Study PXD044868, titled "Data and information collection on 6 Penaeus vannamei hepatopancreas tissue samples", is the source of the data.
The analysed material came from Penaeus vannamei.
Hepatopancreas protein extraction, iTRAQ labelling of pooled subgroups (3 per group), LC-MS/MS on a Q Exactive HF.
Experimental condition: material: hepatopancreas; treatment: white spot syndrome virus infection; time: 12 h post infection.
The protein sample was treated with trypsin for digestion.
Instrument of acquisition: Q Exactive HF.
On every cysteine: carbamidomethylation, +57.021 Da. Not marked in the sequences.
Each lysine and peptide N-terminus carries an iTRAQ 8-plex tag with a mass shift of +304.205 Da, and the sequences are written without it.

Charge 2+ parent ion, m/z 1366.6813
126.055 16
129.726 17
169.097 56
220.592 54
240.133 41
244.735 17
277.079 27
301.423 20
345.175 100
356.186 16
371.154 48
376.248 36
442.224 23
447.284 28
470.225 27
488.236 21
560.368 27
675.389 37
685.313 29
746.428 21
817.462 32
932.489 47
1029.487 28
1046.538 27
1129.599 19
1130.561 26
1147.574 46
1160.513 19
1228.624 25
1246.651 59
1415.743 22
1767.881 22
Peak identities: 169.10 [internal-PA], 240.13 [internal-PAA], 345.18 [y4], 371.15 [internal-PGTD], 376.25 [b1], 447.28 [b2], 470.23 [internal-PGTDV], 560.37 [b3], 675.39 [b4], 746.43 [b5], 817.46 [b6], 932.49 [b7], 1029.49 [y11], 1046.54 [b9], 1130.56 [b10-NH3], 1147.57 [b10], 1228.62 [b11-H2O], 1246.65 [b11]
Candidate sequences:
  AALDAAN(deam)GGTVPASTTPGTDVSQPAAS [good, 90%]
PTMs: deamidation on N7
Calculated monoisotopic mass: 2731.3455 Da
Bond coverage: 12 of 26
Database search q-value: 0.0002
From protein: Tumor protein D54 (C7M84_004607, A0A423TJZ6)
Taxon: Penaeus vannamei
Residues whose order the peaks leave open: P12-T16, P17-Q23, P24-S27